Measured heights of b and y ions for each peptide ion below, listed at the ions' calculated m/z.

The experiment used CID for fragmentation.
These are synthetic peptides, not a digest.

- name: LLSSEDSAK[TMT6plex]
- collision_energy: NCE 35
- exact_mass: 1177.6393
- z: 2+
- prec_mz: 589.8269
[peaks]
227.18 / 9 [b2]
314.21 / 4 [b3]
325.19 / 1 [y4++]
376.28 / 100 [y1]
389.71 / 5 [y5++]
401.24 / 4 [b4]
433.23 / 10 [y6++]
447.31 / 29 [y2]
476.74 / 41 [y7++]
530.28 / 13 [b5]
533.28 / 11 [y8++]
534.34 / 32 [y3]
645.31 / 15 [b6]
649.37 / 40 [y4]
732.34 / 9 [b7]
778.41 / 11 [y5]
803.38 / 11 [b8]
865.45 / 13 [y6]
952.48 / 36 [y7]
END

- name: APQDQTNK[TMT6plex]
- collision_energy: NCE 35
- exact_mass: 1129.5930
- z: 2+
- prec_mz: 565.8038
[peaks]
169.10 / 2 [b2]
297.16 / 4 [b3]
360.22 / 2 [y4++]
376.28 / 39 [y1]
412.18 / 23 [b4]
417.73 / 5 [y5++]
481.76 / 27 [y6++]
490.32 / 53 [y2]
530.29 / 100 [y7++]
540.24 / 46 [b5]
591.37 / 54 [y3]
641.29 / 23 [b6]
719.42 / 27 [y4]
755.33 / 8 [b7]
834.45 / 28 [y5]
962.51 / 10 [y6]
END

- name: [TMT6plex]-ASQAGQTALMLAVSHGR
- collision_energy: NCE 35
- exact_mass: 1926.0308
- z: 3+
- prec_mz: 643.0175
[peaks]
232.14 / 4 [y2]
301.21 / 4 [b1]
313.67 / 4 [y6++]
369.20 / 25 [y3]
370.21 / 11 [y7++]
388.24 / 2 [b2]
435.73 / 8 [y8++]
456.23 / 66 [y4]
492.28 / 11 [y9++]
516.30 / 15 [b3]
527.79 / 11 [y10++]
555.30 / 74 [y5]
578.32 / 8 [y11++]
587.34 / 25 [b4]
626.34 / 100 [y6]
739.42 / 70 [y7]
772.42 / 23 [b6]
848.46 / 2 [b15++]
870.46 / 64 [y8]
873.46 / 9 [b7]
876.97 / 9 [b16++]
944.50 / 32 [b8]
983.55 / 28 [y9]
1054.58 / 9 [y10]
1057.58 / 21 [b9]
1155.63 / 4 [y11]
1188.62 / 8 [b10]
1301.71 / 2 [b11]
END

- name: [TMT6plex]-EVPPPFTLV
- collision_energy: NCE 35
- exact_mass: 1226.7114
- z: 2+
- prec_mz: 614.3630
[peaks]
231.17 / 9 [y2]
332.22 / 9 [y3]
458.28 / 100 [b2]
770.44 / 100 [y7]
896.51 / 36 [b6]
997.56 / 45 [b7]
END

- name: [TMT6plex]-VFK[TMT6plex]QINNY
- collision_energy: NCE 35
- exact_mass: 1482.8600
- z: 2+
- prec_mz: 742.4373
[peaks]
329.24 / 10 [b1]
476.31 / 5 [b2]
481.32 / 18 [b4++]
537.86 / 16 [b5++]
594.88 / 24 [b6++]
651.90 / 100 [b7++]
833.56 / 5 [b3]
961.62 / 6 [b4]
1008.57 / 6 [y6]
1074.71 / 6 [b5]
1155.64 / 16 [y7]
1188.75 / 2 [b6]
END

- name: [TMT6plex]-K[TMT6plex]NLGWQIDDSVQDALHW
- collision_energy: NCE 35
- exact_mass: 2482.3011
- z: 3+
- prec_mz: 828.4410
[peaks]
342.16 / 11 [y2]
351.24 / 1 [b2++]
407.78 / 2 [b3++]
436.29 / 2 [b4++]
455.24 / 2 [y3]
526.28 / 6 [y4]
529.33 / 8 [b5++]
587.43 / 2 [b1]
593.36 / 25 [b6++]
641.30 / 3 [y5]
649.80 / 15 [y11++]
701.47 / 1 [b2]
707.42 / 33 [b8++]
764.93 / 52 [b9++]
769.36 / 2 [y6]
806.87 / 2 [y13++]
808.45 / 11 [b10++]
857.98 / 26 [b11++]
868.43 / 1 [y7]
871.58 / 2 [b4]
922.01 / 14 [b12++]
955.46 / 9 [y8]
979.52 / 66 [b13++]
1015.04 / 92 [b14++]
1057.66 / 14 [b5]
1070.49 / 12 [y9]
1071.58 / 100 [b15++]
1140.11 / 2 [b16++]
1185.52 / 8 [y10]
1298.60 / 5 [y11]
1413.83 / 2 [b8]
END

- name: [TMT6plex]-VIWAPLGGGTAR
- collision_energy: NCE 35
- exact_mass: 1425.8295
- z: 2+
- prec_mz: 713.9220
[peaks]
329.24 / 71 [b1]
404.23 / 2 [y4]
442.32 / 66 [b2]
461.25 / 3 [y5]
518.27 / 8 [y6]
628.40 / 52 [b3]
631.35 / 2 [y7]
699.44 / 68 [b4]
728.40 / 81 [y8]
796.49 / 2 [b5]
799.44 / 58 [y9]
909.58 / 12 [b6]
966.60 / 5 [b7]
985.52 / 98 [y10]
1023.62 / 4 [b8]
1080.64 / 5 [b9]
1098.61 / 100 [y11]
1181.69 / 5 [b10]
1252.73 / 8 [b11]
END

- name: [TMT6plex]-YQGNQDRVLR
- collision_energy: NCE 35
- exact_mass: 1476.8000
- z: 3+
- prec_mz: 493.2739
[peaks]
175.12 / 30 [y1]
272.19 / 100 [y4++]
288.20 / 20 [y2]
329.70 / 7 [y5++]
387.27 / 30 [y3]
393.23 / 27 [b1]
450.75 / 11 [y7++]
479.26 / 25 [y8++]
521.29 / 34 [b2]
543.37 / 24 [y4]
546.28 / 30 [b7++]
578.31 / 29 [b3]
595.81 / 49 [b8++]
652.35 / 81 [b9++]
658.40 / 2 [y5]
692.36 / 20 [b4]
820.42 / 3 [b5]
900.50 / 1 [y7]
935.44 / 31 [b6]
END

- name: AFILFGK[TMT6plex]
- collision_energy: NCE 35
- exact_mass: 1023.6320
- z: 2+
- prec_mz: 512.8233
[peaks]
219.11 / 9 [b2]
332.20 / 32 [b3]
347.23 / 2 [y4++]
376.28 / 17 [y1]
403.77 / 20 [y5++]
433.30 / 100 [y2]
445.28 / 46 [b4]
477.30 / 2 [y6++]
580.37 / 83 [y3]
592.35 / 67 [b5]
649.37 / 23 [b6]
693.45 / 29 [y4]
806.53 / 2 [y5]
END

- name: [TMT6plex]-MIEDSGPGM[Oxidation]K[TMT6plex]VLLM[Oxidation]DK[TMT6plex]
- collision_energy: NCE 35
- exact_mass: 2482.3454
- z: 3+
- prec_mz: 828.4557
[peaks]
376.28 / 60 [y1]
718.36 / 100 [b4]
810.43 / 40 [b11++]
866.97 / 20 [b12++]
883.50 / 60 [y12++]
923.51 / 20 [b13++]
1054.55 / 60 [b15++]
END

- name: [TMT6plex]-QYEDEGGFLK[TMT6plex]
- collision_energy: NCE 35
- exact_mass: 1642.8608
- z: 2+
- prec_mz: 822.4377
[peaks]
358.23 / 18 [b1]
376.28 / 23 [y1]
489.36 / 12 [y2]
521.29 / 11 [b2]
636.43 / 8 [y3]
650.33 / 21 [b3]
693.45 / 11 [y4]
750.47 / 41 [y5]
765.36 / 100 [b4]
879.51 / 78 [y6]
894.40 / 27 [b5]
951.43 / 9 [b6]
994.54 / 26 [y7]
1008.45 / 11 [b7]
1123.58 / 17 [y8]
1155.52 / 24 [b8]
1268.60 / 19 [b9]
1286.65 / 42 [y9]
END

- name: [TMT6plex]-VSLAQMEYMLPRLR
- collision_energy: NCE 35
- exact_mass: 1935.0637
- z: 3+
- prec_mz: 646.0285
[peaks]
271.18 / 10 [y4++]
288.20 / 12 [y2]
327.72 / 9 [y5++]
329.24 / 13 [b1]
393.24 / 7 [y6++]
416.27 / 12 [b2]
444.30 / 2 [y3]
474.78 / 68 [y7++]
529.35 / 38 [b3]
539.30 / 7 [y8++]
541.36 / 48 [y4]
600.39 / 45 [b4]
604.82 / 12 [y9++]
654.44 / 13 [y5]
668.85 / 6 [y10++]
704.37 / 15 [y11++]
728.45 / 100 [b5]
760.91 / 13 [y12++]
785.48 / 21 [y6]
804.42 / 87 [y13++]
824.94 / 84 [b12++]
859.49 / 22 [b6]
881.48 / 60 [b13++]
948.54 / 18 [y7]
988.53 / 75 [b7]
1077.59 / 6 [y8]
1151.60 / 14 [b8]
1208.63 / 2 [y9]
1282.64 / 9 [b9]
1395.72 / 5 [b10]
END

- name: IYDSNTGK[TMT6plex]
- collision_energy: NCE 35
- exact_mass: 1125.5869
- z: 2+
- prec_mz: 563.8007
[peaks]
277.15 / 16 [b2]
324.70 / 2 [y4++]
376.28 / 64 [y1]
392.18 / 27 [b3]
425.73 / 3 [y6++]
433.30 / 100 [y2]
479.21 / 24 [b4]
507.26 / 20 [y7++]
534.34 / 59 [y3]
593.26 / 18 [b5]
648.39 / 33 [y4]
694.30 / 29 [b6]
735.42 / 30 [y5]
751.33 / 14 [b7]
850.45 / 65 [y6]
1013.51 / 2 [y7]
END